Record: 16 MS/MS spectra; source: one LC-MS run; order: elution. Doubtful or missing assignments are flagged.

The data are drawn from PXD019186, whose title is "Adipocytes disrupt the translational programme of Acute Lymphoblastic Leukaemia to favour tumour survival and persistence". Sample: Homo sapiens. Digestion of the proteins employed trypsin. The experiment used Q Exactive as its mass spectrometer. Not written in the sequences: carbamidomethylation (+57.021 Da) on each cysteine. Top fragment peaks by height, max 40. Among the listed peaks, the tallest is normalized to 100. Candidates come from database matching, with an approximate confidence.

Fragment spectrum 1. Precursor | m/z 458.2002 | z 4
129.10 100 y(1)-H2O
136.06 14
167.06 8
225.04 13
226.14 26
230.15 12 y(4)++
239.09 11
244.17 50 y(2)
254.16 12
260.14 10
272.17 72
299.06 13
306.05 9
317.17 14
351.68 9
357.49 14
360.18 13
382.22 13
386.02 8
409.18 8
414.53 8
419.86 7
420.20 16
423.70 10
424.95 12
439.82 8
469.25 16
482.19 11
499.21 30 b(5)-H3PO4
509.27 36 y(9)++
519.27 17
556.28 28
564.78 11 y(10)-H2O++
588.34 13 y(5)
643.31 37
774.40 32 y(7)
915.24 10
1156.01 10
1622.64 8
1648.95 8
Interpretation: KADS(ph)DSEDKGEESKPK
Assignment confidence: 65%
Close rivals: KADSDS(ph)EDKGEESKPK - 20%
Localization is not certain.

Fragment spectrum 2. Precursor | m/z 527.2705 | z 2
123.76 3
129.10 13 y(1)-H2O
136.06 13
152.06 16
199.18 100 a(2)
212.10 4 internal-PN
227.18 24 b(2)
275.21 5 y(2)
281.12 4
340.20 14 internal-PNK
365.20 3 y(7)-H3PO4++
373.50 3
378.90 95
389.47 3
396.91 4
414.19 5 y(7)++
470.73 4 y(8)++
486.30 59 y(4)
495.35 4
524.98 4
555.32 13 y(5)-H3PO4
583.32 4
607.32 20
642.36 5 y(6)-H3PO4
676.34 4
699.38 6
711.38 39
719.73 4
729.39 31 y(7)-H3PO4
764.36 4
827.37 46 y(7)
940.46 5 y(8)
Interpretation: IISSS(ph)PNKK
Assignment confidence: 95%

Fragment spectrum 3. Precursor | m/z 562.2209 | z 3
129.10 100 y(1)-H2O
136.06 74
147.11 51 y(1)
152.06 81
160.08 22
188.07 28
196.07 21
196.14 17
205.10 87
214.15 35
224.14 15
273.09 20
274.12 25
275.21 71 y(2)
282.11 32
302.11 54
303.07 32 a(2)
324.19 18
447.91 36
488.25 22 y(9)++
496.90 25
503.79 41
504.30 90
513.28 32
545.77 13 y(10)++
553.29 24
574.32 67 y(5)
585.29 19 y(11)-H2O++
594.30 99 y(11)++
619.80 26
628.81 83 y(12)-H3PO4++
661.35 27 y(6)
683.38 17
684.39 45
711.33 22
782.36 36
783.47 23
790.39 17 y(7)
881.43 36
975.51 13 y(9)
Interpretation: S(ph)YS(ph)PDGKESPSDKK
Assignment confidence: 80%
Close rivals: SY(ph)S(ph)PDGKESPSDKK - 15%
Localization is not certain.

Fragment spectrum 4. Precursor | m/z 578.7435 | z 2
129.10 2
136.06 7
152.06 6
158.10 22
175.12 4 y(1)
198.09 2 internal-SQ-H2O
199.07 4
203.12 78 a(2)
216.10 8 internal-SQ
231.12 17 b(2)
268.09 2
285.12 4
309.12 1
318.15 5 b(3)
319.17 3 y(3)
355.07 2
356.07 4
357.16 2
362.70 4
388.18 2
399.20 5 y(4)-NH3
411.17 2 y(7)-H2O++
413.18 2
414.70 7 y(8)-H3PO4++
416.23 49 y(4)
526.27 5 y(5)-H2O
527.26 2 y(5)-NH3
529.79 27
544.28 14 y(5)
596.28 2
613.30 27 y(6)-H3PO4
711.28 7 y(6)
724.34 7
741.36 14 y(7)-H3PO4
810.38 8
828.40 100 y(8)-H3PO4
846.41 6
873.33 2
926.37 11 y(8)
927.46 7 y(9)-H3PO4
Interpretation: MVSQS(ph)QPGSR
Assignment confidence: 99%

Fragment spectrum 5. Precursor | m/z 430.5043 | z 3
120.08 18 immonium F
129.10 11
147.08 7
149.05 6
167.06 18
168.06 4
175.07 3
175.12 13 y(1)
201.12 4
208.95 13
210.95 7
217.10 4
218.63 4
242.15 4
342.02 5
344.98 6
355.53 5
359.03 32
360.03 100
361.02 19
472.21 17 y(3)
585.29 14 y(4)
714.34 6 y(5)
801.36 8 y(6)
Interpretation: SS(ph)SFSELCHR
Assignment confidence: 35%
Close rivals: SSS(ph)FSELCHR - 30%; S(ph)SSFSELCHR - 30%
Localization is not certain.

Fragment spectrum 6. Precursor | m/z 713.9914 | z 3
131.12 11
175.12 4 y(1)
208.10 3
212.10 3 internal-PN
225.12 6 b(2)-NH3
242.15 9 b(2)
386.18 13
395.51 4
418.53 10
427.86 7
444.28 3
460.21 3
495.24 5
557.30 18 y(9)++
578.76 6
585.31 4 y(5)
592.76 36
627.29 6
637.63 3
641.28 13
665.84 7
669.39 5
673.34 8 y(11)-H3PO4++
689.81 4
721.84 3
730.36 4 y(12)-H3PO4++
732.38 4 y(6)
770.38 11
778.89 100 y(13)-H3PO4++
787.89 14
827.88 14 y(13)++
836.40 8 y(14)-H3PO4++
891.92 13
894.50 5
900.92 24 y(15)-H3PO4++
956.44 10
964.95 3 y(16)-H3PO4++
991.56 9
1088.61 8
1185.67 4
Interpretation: LQEDPNYS(ph)PQRFPNAQR
Assignment confidence: 99%

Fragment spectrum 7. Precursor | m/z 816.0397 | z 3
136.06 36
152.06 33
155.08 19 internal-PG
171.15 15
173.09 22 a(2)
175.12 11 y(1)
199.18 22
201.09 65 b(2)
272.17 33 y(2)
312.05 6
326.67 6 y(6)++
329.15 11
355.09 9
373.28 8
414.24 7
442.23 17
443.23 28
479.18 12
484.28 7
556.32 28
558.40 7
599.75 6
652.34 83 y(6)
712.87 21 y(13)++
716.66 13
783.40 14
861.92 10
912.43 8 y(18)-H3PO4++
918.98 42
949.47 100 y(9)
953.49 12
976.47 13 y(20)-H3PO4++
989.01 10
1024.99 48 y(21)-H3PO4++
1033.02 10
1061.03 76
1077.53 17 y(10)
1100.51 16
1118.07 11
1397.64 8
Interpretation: AEVPGATGGDS(ph)PHLQPAEPPGEPR
Assignment confidence: 80%
Close rivals: AEVPGAT(ph)GGDSPHLQPAEPPGEPR - 10%
Localization is not certain.

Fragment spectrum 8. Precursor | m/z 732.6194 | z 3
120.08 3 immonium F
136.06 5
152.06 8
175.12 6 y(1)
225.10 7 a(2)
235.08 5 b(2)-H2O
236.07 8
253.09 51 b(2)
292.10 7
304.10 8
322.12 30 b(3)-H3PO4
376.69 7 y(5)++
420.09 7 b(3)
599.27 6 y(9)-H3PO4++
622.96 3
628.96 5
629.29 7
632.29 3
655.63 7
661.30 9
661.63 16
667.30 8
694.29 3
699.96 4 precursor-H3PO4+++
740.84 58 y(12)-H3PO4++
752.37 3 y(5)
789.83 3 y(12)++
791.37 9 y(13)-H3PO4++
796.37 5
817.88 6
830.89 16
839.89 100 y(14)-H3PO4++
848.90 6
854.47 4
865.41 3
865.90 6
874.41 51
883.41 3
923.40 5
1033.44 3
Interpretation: DHS(ph)PTPSVFNS(ph)DEERYR
Assignment confidence: 85%
Close rivals: DHS(ph)PTPS(ph)VFNSDEERYR - 5%
Localization is not certain.

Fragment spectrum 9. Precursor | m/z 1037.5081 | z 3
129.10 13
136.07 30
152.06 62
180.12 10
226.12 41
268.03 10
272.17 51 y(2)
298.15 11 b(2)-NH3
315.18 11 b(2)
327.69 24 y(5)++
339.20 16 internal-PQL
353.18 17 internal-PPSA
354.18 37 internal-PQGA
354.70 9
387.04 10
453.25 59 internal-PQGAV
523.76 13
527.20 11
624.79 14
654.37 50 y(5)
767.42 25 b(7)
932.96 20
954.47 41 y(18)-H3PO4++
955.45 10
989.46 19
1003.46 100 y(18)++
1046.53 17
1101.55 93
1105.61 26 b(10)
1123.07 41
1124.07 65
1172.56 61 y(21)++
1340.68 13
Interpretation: KWPQGAVPQLPPSAPATSEMTTT(ph)PERPR
Assignment confidence: 40%
Close rivals: KWPQGAVPQLPPSAPATS(ph)EMTTTPERPR - 5%
Localization is not certain.

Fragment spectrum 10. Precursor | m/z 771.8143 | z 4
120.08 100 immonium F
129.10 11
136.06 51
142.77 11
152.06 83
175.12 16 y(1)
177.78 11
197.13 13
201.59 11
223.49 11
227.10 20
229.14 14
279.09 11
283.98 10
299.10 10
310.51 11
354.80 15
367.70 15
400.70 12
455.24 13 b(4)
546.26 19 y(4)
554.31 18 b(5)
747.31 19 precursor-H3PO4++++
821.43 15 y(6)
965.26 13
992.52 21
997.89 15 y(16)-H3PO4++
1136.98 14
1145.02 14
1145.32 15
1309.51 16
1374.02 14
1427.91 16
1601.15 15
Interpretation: FGIHVYQFPECDS(ph)DEDEDFKQQDR
Assignment confidence: 90%

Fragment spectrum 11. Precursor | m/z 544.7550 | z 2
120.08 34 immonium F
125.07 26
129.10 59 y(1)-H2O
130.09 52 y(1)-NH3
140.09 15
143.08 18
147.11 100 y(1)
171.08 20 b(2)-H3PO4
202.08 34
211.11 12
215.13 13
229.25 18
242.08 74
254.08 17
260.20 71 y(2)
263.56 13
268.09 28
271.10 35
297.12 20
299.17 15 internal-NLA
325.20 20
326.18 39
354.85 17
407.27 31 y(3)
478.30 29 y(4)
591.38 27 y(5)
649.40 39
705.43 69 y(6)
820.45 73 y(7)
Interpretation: S(ph)TDNLAFLK
Assignment confidence: 90%
Close rivals: ST(ph)DNLAFLK - 10%
Localization is not certain.

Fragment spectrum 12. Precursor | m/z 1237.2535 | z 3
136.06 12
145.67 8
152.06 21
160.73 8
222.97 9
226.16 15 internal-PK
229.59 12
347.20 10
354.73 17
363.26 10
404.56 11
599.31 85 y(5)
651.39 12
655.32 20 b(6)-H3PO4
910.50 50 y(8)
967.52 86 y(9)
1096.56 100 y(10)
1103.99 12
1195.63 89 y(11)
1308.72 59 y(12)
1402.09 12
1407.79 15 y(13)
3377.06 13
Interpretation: SCLS(ph)PKPPQGQEQQGQEDEVVLVEGPTLPETPR
Assignment confidence: 65%
Close rivals: S(ph)CLSPKPPQGQEQQGQEDEVVLVEGPTLPETPR - 25%
Localization is not certain.

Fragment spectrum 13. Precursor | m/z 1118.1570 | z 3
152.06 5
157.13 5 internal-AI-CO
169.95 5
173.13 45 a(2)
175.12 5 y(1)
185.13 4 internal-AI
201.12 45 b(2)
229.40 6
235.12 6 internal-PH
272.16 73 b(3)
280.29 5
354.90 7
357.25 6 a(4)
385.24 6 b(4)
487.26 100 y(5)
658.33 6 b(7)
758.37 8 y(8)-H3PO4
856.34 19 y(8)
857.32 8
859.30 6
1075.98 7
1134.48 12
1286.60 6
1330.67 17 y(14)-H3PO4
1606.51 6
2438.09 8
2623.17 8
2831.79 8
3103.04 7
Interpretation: TVAISDAAQLPHDYCTT(ph)PGGTLFSTT(ph)PGGTR
Assignment confidence: 30%
Close rivals: TVAISDAAQLPHDYCTT(ph)PGGTLFS(ph)TTPGGTR - 15%; TVAISDAAQLPHDY(ph)CTTPGGTLFSTT(ph)PGGTR - 10%; TVAISDAAQLPHDYCT(ph)TPGGTLFSTT(ph)PGGTR - 5%
Localization is not certain.

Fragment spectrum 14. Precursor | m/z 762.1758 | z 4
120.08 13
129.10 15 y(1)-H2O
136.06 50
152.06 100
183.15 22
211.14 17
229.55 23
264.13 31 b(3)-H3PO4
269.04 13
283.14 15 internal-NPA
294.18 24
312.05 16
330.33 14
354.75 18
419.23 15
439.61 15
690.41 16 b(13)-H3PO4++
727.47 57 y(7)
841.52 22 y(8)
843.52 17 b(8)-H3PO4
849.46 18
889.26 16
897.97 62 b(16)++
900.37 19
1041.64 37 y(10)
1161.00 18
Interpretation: S(ph)PPLKPIQPKPTIMGEPITVNPALVSLK
Assignment confidence: 90%

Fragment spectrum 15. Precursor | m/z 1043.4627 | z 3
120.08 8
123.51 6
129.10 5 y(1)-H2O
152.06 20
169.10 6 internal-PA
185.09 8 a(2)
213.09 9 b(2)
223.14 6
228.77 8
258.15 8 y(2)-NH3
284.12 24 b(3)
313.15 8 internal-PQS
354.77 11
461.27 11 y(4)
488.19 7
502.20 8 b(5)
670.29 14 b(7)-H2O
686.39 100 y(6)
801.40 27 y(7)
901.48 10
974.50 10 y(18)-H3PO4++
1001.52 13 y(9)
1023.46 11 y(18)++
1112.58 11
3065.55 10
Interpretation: DPAMSSVTLT(ph)PPTS(ph)PEEVQTVDPQSVQK
Assignment confidence: 50%
Close rivals: DPAMSS(ph)VTLTPPTS(ph)PEEVQTVDPQSVQK - 20%; DPAMSSVT(ph)LTPPTS(ph)PEEVQTVDPQSVQK - 5%; DPAMSSVTLT(ph)PPT(ph)SPEEVQTVDPQSVQK - 5%
Localization is not certain.

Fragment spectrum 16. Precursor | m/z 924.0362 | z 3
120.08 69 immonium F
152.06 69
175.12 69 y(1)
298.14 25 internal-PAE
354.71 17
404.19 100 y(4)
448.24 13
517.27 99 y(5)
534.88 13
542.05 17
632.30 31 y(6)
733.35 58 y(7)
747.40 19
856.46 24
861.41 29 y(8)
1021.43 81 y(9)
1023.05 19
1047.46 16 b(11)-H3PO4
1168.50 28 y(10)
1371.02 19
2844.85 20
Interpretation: SSAFS(ph)PLGGCTPAECFCQTDIGGDR
Assignment confidence: 50%
Close rivals: S(ph)SAFSPLGGCTPAECFCQTDIGGDR - 15%; SS(ph)AFSPLGGCTPAECFCQTDIGGDR - 15%; SSAFSPLGGCT(ph)PAECFCQTDIGGDR - 10%
Localization is not certain.